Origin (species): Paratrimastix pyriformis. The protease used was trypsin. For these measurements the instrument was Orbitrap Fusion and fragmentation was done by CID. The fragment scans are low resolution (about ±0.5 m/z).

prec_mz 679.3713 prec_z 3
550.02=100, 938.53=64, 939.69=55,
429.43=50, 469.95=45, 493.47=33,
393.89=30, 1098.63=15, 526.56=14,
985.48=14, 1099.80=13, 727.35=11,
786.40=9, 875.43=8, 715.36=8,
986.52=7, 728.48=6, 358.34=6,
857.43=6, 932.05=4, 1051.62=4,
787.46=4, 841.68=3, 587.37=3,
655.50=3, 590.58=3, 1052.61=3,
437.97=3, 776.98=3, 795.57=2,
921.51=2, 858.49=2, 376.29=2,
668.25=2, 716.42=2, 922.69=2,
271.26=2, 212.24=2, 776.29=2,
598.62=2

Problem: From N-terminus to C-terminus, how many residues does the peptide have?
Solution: It contains 16 residues.

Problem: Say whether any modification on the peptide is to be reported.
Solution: Yes: a TMT 6/10/11-plex tag on the N-terminus.

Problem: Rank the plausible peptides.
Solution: [TMT6plex]-DLEQAAQLPNPDNIIR (confidence 99%)

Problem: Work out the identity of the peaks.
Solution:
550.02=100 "b(8)++", 938.53=64 "y(8)+", 939.69=55 "?",
429.43=50 "b(6)++", 469.95=45 "y(8)++", 493.47=33 "b(7)++",
393.89=30 "b(5)++", 1098.63=15 "b(8)+", 526.56=14 "y(9)++",
985.48=14 "b(7)+", 1099.80=13 "?", 727.35=11 "y(6)+",
786.40=9 "b(5)+", 875.43=8 "b(14)++", 715.36=8 "b(4)+",
986.52=7 "b(7)+ M+1", 728.48=6 "y(6)+ M+1", 358.34=6 "?",
857.43=6 "b(6)+", 932.05=4 "?", 1051.62=4 "y(9)+",
787.46=4 "b(5)+ M+1", 841.68=3 "?", 587.37=3 "b(3)+",
655.50=3 "b(10)++", 590.58=3 "y(10)++", 1052.61=3 "y(9)+ M+1",
437.97=3 "?", 776.98=3 "?", 795.57=2 "?",
921.51=2 "y(8)-NH3+", 858.49=2 "b(6)+ M+1", 376.29=2 "?",
668.25=2 "?", 716.42=2 "?", 922.69=2 "?",
271.26=2 "?", 212.24=2 "?", 776.29=2 "?",
598.62=2 "?"

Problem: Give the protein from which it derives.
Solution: Hydrogenase maturase (PAPYR_1252, A0ABQ8UWZ2), residues 9 to 24.

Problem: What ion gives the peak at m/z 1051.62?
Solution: The identity of the m/z 1051.62 peak is y(9)+: the last 9 residues (LPNPDNIIR), charge 1+.

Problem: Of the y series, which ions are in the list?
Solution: y6, y8, y9 and y10.